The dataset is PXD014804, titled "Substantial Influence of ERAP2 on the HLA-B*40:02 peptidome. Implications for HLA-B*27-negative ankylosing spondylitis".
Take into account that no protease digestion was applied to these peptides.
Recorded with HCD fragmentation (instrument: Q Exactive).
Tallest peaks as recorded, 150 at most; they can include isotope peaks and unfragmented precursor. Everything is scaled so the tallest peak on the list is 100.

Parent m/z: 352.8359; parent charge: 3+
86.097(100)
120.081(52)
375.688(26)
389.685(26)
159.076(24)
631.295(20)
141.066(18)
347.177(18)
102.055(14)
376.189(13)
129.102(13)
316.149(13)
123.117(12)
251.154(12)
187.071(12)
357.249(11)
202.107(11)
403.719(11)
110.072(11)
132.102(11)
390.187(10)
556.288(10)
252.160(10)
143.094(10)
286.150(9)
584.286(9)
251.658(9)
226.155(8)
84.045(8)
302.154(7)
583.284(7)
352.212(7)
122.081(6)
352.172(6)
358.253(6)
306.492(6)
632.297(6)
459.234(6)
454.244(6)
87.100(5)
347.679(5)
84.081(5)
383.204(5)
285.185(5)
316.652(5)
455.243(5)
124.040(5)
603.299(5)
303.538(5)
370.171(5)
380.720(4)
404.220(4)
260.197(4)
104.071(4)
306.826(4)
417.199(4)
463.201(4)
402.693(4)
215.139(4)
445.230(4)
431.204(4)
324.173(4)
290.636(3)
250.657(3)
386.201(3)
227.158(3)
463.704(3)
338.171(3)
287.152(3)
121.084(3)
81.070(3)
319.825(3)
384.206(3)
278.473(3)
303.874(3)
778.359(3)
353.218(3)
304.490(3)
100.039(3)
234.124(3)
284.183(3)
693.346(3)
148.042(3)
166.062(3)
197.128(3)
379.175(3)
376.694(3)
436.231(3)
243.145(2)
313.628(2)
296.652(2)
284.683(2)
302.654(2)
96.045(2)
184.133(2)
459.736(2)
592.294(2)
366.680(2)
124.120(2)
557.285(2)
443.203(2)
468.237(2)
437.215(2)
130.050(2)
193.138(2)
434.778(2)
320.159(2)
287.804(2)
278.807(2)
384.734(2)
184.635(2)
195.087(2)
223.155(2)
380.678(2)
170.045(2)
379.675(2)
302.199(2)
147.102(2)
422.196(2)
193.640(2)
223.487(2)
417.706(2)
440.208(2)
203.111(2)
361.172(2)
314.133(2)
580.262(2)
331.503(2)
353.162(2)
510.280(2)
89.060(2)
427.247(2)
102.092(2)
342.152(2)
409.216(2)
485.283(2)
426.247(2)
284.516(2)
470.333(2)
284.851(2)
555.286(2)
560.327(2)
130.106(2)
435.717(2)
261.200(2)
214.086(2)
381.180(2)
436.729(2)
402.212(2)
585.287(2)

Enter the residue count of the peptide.
Its length is 9 residues.

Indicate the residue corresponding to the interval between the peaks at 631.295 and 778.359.
The difference is 147.064, which corresponds to phenylalanine (F), residue mass 147.068.

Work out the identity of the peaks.
* 132.102 = y1 +L
* 379.175 = y6^2+
* 435.717 = y7^2+ +L
* 187.071 = b2 +GE
* 437.215 = b4 +LH
* 631.295 = b6 +GH
* 316.149 = b6^2+
* 778.359 = b7 +F
* 389.685 = b7^2+
* 463.201 = b8^2+ +M(+15.99)
* 215.139 = y2-CH4SO
* 556.288 = y5-CH4SO
* 693.346 = y6-CH4SO
* 347.177 = y6-CH4SO^2+
* 403.719 = y7-CH4SO^2+
* 380.678 = b7-H2O^2+
* 159.076 = a2
* 409.216 = a4
* 603.299 = a6
* 331.503 = precursor-CH4SO^3+
* 195.087 = internal HG
* 445.230 = internal LHGH
* 84.045 = immonium E-H2O
* 86.097 = immonium L/I
* 102.055 = immonium E
* 110.072 = immonium H
* 120.081 = immonium F
* 87.100 = immonium L/I iso1
* 121.084 = immonium F iso1
* 316.652 = b6^2+ iso1
* 347.679 = y6-CH4SO^2+ iso1
* 379.675 = y6^2+ iso1
* 381.180 = b7-H2O^2+ iso1
* 390.187 = b7^2+ iso1
* 404.220 = y7-CH4SO^2+ iso1
* 463.704 = b8^2+ iso1
* 632.297 = b6 iso1

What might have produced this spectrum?
GELHGHFM(+15.99)L
Estimated probability: 0.99

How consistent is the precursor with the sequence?
The calculated value is m/z 352.8359, and the resulting error is 0.0 ppm.

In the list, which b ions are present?
b2, b4, b6, b7 and b8.